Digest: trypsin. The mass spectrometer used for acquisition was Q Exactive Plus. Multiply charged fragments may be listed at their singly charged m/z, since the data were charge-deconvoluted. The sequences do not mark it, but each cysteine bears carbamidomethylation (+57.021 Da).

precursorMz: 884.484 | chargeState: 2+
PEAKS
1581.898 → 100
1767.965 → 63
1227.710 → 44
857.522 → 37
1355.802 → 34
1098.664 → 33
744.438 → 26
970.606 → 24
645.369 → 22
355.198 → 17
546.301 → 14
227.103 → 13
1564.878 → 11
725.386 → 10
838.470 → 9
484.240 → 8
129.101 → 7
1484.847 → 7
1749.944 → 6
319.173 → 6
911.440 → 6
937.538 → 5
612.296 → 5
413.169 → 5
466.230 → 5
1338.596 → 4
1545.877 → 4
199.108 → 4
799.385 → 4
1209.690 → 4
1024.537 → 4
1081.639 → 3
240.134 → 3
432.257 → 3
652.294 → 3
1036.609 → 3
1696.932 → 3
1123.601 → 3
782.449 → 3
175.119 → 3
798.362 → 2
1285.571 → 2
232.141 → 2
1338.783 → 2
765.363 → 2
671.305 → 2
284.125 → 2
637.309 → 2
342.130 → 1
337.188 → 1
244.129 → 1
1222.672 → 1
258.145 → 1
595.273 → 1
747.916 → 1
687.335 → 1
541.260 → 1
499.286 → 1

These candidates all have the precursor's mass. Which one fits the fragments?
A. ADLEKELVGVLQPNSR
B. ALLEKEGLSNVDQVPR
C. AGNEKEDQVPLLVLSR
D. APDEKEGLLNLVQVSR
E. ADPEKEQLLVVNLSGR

E, namely ADPEKEQLLVVNLSGR. b and y ions matched in the spectrum: 3 for A, 3 for B, 2 for C, 9 for D and 23 for E.

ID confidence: 99%
Peak annotations: 175.119 (y_1) | 199.108 (internal PE-CO) | 227.103 (internal PE) | 232.141 (y_2) | 240.134 (internal EK-H2O) | 258.145 (internal EK) | 284.125 (b_3) | 319.173 (y_3) | 337.188 (internal PEK-H2O) | 342.130 (internal DPE) | 355.198 (internal PEK) | 413.169 (b_4) | 432.257 (y_4) | 484.240 (internal PEKE) | 499.286 (internal KEQL) | 541.260 (b_5) | 546.301 (y_5) | 612.296 (internal PEKEQ) | 645.369 (y_6) | 652.294 (b_6-H2O) | 725.386 (internal PEKEQL) | 744.438 (y_7) | 782.449 (y_14-H2O++) | 798.362 (b_7) | 857.522 (y_8) | 911.440 (b_8) | 970.606 (y_9) | 1024.537 (b_9) | 1081.639 (y_10-NH3) | 1098.664 (y_10) | 1123.601 (b_10) | 1209.690 (y_11-H2O) | 1222.672 (b_11) | 1227.710 (y_11) | 1338.783 (y_12-NH3) | 1355.802 (y_12) | 1484.847 (y_13) | 1564.878 (y_14-NH3) | 1581.898 (y_14) | 1696.932 (y_15) | 1767.965 (precursor)